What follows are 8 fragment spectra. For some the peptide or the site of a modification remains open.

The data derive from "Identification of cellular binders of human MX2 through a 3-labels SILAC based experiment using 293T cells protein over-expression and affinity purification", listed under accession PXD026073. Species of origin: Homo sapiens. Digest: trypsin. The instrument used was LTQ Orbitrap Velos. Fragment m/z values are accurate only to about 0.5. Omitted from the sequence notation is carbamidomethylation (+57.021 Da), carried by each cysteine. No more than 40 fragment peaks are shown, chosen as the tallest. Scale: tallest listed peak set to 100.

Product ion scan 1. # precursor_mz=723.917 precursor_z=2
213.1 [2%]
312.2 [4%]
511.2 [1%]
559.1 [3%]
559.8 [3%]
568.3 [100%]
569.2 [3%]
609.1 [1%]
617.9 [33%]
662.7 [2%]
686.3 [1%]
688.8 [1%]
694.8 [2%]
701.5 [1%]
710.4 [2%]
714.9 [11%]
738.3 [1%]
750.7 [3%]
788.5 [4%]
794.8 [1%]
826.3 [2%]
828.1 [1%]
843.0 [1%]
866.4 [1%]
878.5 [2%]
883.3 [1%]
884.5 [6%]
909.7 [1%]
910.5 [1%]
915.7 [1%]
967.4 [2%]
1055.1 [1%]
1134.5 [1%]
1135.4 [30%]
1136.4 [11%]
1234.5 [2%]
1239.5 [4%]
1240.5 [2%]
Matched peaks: 967.4 (y(9)), 1135.4 (y(11) +PA), 568.3 (y(11)++), 617.9 (y(12)++ +V), 213.1 (b(2) +LV), 312.2 (b(3) +V), 1239.5 (b(12)), 559.1 (y(11)-H2O++), 714.9 (precursor-H2O++), 1136.4 (y(11) isotope), 1240.5 (b(12) isotope)
Likeliest peptide: LVVPATQCGSLIGK[Label:2H(4)] - strong

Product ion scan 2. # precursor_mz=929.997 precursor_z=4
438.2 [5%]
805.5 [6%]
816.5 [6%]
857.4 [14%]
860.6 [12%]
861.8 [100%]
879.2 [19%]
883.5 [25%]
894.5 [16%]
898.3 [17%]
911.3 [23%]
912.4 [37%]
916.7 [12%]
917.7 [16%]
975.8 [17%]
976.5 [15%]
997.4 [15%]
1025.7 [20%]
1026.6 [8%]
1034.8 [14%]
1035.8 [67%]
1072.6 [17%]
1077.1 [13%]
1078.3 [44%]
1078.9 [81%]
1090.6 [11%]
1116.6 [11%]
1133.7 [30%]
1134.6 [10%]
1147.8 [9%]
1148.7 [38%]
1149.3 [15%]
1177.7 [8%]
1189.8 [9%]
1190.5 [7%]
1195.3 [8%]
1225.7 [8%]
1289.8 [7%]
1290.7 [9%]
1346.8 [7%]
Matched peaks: 805.5 (y(13)++), 976.5 (y(16)++ +VQN), 1133.7 (y(19)++ +SEV), 1190.5 (y(20)++ +L), 1225.7 (y(21)++ +A), 1290.7 (y(22)++ +E), 860.6 (y(22)+++), 1346.8 (y(23)++ +L), 898.3 (y(23)+++), 1035.8 (y(27)+++), 1078.9 (y(28)+++ +E), 1116.6 (y(29)+++ +L), 1148.7 (y(30)+++ +P), 1177.7 (y(31)+++ +S), 912.4 (b(9)), 894.5 (b(9)-H2O), 1025.7 (y(17)++ or b(10))
Likeliest peptide: EGSPLEDLALLEALSEVVQNTENLK[Label:2H(4)]DEVYHILK[Label:2H(4)] - strong

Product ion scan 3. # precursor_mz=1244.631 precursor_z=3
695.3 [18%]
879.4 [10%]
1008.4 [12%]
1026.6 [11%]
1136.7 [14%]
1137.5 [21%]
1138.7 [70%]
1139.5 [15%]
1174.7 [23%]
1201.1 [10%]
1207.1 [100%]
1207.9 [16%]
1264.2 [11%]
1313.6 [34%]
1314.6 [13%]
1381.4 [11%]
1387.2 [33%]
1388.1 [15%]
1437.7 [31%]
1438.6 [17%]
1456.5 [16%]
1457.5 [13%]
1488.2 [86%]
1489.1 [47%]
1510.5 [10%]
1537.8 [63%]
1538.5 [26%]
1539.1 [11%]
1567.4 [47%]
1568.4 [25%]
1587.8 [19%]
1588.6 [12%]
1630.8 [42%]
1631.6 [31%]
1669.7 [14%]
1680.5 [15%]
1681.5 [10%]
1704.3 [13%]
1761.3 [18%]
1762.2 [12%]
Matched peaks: 695.3 (y(5)), 879.4 (y(7) +AL), 1008.4 (y(8) +E), 1137.5 (y(9) +E), 1381.4 (y(11) +ED), 1510.5 (y(12) +E), 1567.4 (y(13) +G), 1680.5 (y(14) +L), 1138.7 (y(20)++), 1207.1 (y(21)++ +H), 1264.2 (y(22)++ +N), 1313.6 (y(23)++ +V), 1387.2 (y(24)++ +F), 1437.7 (y(25)++ +T), 1488.2 (y(26)++ +T), 1537.8 (y(27)++ +V), 1630.8 (y(28)++ +W), 1704.3 (y(29)++ +F), 1136.7 (y(29)+++), 1761.3 (y(30)++ +N), 1174.7 (y(30)+++), 1456.5 (b(12)), 1026.6 (b(18)++), 1587.8 (b(28)++), 1669.7 (b(29)++ +Y), 1457.5 (b(12) isotope), 1568.4 (y(13) isotope)
Likeliest peptide: IPNFWVTTFVNHPQVSALLGEEDEEALHYLTR[Label:13C(6)] - very strong

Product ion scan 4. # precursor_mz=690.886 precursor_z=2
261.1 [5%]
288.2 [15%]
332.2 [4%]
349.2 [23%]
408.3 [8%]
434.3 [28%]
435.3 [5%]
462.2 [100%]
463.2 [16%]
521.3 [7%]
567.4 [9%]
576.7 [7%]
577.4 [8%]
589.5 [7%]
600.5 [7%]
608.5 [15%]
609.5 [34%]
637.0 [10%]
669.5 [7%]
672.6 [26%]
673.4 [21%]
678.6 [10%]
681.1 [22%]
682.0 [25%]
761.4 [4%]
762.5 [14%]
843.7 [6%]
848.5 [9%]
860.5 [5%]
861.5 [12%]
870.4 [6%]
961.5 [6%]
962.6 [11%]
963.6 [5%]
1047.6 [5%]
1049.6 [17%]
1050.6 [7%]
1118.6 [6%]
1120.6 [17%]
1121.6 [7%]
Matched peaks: 408.3 (y(4)), 521.3 (y(5) +L), 762.5 (y(7) +QI), 861.5 (y(8) +V), 962.6 (y(9) +T), 1049.6 (y(10) +S), 1120.6 (y(11) +A), 609.5 (y(12)++ +P), 261.1 (b(2) +YP), 332.2 (b(3) +A), 860.5 (b(8)), 600.5 (y(12)-H2O++), 682.0 (precursor-H2O++), 963.6 (y(9) isotope), 1050.6 (y(10) isotope), 1121.6 (y(11) isotope)
Likeliest peptide: YPASTVQILGAEK[Label:2H(4)] - very strong

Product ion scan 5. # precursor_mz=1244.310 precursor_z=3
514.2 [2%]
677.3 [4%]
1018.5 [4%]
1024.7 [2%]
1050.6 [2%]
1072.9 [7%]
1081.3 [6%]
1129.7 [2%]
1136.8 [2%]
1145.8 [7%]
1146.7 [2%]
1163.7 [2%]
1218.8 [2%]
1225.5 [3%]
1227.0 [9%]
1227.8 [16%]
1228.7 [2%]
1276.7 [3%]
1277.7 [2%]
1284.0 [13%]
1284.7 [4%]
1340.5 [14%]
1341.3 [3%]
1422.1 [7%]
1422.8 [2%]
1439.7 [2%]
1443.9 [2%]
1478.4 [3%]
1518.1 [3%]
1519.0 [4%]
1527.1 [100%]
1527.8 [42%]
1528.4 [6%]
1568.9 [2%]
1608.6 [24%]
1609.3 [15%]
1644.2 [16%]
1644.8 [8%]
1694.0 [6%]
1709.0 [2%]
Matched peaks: 1227.8 (y(22)++), 1284.0 (y(23)++ +L), 1340.5 (y(24)++ +I), 1527.1 (y(27)++ +PLY), 1608.6 (y(28)++ +Y), 1644.2 (y(29)++ +A), 1694.0 (y(30)++ +V), 514.2 (b(5)), 677.3 (b(6) +Y), 1050.6 (b(9) +PLY), 1163.7 (b(10) +I), 1276.7 (b(11) +L), 1439.7 (b(12) +Y), 1568.9 (b(13) +E), 1277.7 (b(11) isotope)
Likeliest peptide: DEVVAYPLYILYEN[Deamidated]GETFLTYISLLHSPGNIGK isolated at M+1 - very weak; alternatively DEVVAYPLYILYENGETFLTYISLLHSPGNIGK isolated at M+2 - very weak; alternatively DEVVAYPLYILYENGETFLTYISLLHSPGN[Deamidated]IGK isolated at M+1 - very weak

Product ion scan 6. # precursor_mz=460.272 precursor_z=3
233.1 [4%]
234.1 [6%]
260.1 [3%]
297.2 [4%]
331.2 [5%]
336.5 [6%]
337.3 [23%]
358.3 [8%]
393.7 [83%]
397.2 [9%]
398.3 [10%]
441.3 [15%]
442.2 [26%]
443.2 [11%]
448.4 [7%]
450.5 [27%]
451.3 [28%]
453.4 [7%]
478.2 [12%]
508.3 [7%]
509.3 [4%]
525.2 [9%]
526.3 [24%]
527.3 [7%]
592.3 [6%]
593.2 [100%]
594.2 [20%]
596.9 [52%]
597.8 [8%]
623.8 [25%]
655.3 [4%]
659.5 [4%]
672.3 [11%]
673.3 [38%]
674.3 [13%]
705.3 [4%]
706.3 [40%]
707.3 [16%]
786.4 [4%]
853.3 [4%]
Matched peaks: 397.2 (y(3) +NK[Label:2H(4)]K[Label:2H(4)]), 526.3 (y(4) +E), 673.3 (y(5) +F), 337.3 (y(5)++), 786.4 (y(6) +L), 393.7 (y(6)++), 451.3 (y(7)++ +D), 525.2 (y(8)++ +F), 234.1 (b(2) +R[Label:13C(6)]A), 331.2 (b(3) +P), 478.2 (b(4) +F), 593.2 (b(5) +D), 297.2 (b(5)++), 706.3 (b(6) +L), 853.3 (b(7) +F), 508.3 (y(4)-H2O), 655.3 (y(5)-H2O), 442.2 (y(7)-H2O++), 527.3 (y(4) isotope), 594.2 (b(5) isotope), 674.3 (y(5) isotope), 707.3 (b(6) isotope)
Likeliest peptide: R[Label:13C(6)]APFDLFENK[Label:2H(4)]K[Label:2H(4)] - very strong

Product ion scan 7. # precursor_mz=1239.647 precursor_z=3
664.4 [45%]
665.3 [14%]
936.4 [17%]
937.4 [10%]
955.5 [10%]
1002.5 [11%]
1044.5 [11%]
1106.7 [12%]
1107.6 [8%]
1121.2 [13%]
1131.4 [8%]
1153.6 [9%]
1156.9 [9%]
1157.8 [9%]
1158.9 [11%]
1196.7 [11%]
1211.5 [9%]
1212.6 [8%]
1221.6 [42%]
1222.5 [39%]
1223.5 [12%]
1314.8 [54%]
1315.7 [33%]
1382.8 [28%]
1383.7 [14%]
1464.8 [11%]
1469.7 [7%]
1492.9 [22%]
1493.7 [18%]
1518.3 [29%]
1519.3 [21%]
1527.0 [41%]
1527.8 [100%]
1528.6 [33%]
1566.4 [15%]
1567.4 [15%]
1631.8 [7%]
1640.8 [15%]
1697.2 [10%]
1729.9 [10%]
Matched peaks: 664.4 (y(6)), 1002.5 (y(9) +GR[Label:13C(6)15N(4)]D), 1131.4 (y(10) +E), 1106.7 (y(21)++), 1221.6 (y(23)++ +ET), 1314.8 (y(25)++ +GE), 1382.8 (y(26)++ +K[Label:13C(6)15N(2)]), 1492.9 (y(28)++ +GY), 1566.4 (y(29)++ +F), 1044.5 (y(29)+++), 1158.9 (y(32)+++ +LTE), 1196.7 (y(33)+++ +L), 1469.7 (b(27)++), 1527.0 (b(28)++ +D), 1697.2 (b(31)++ +PEL), 1729.9 (y(16)-NH3), 1518.3 (b(28)-H2O++), 665.3 (y(6) isotope)
Likeliest peptide: ELLTEFGYK[Label:13C(6)15N(2)]GEETPVIVGSALCALEGR[Label:13C(6)15N(4)]DPELGLK[Label:13C(6)15N(2)] - strong

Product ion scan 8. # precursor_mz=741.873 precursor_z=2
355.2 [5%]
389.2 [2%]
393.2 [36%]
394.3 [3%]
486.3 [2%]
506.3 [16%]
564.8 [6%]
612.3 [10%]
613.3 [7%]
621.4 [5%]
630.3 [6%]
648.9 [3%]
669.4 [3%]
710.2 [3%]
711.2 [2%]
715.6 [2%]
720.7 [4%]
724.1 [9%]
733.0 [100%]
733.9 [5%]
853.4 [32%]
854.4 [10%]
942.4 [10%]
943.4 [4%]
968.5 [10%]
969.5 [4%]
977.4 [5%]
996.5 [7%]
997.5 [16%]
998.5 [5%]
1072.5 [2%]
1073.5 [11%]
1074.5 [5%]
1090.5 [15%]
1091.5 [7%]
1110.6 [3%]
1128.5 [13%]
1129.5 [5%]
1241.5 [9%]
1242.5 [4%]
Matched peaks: 393.2 (y(3) +PDR[Label:13C(6)]), 506.3 (y(4) +I), 669.4 (y(5) +Y), 853.4 (y(7) +PS), 968.5 (y(8) +D), 1128.5 (y(9) +C), 564.8 (y(9)++), 1241.5 (y(10) +I), 621.4 (y(10)++), 355.2 (b(3) +QLI), 630.3 (b(5) +CD), 977.4 (b(8) +PSY), 1090.5 (b(9) +I), 1110.6 (y(9)-H2O), 612.3 (b(5)-H2O), 1072.5 (b(9)-H2O), 1073.5 (b(9)-NH3), 733.0 (precursor-H2O++), 394.3 (y(3) isotope), 854.4 (y(7) isotope), 969.5 (y(8) isotope), 1074.5 (b(9)-NH3 isotope), 1091.5 (b(9) isotope), 1129.5 (y(9) isotope), 1242.5 (y(10) isotope)
Likeliest peptide: QLICDPSYIPDR[Label:13C(6)] - very strong